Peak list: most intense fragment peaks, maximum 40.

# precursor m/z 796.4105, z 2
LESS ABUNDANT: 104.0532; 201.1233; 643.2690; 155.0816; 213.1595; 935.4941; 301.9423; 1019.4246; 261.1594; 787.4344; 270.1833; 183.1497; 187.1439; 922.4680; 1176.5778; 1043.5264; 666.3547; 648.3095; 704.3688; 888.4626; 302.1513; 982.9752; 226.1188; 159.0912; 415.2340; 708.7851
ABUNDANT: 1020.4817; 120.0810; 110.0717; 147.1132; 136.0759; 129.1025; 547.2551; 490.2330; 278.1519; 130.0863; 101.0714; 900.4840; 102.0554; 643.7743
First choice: FPGINYPVLTPN(+0.98)MK
Match probability: 0.98
PTMs: deamidation on N12
Molecular formula: C75H114N16O20S
Precursor mass error: -3.2 ppm
Matched intensity: 51%
Backbone bonds with an ion: 7 of 13
From protein: Hydroxymethylglutaryl-CoA lyase, mitochondrial (Hmgcl, P38060)
Species: Mus musculus
Order not fixed by the main ion series: F1-G3, N5-Y6, P7-V8, L9-T10, P11-N12
Peaks accounted for: Imm-M (104.0532); Imm-F (120.0810); y1-H2O (129.1025); y1-NH3 (130.0863); Imm-Y (136.0759); y1 (147.1132); PG internal (155.0816); VL internal (213.1595); y2 (278.1519); b3 (302.1513); b4 (415.2340); y4 (490.2330); y6 (704.3688); b8 (888.4626); y8 (900.4840)

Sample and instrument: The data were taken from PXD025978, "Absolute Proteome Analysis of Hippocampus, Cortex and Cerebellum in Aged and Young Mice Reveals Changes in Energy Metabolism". Sample origin: Mus musculus. Recorded for this sample: strain: C57BL/10J; extract: SDS lysate, MED FASP LysC and trypsin digest. Cleaved with trypsin. Instrument: Q Exactive HF (fragmentation by HCD).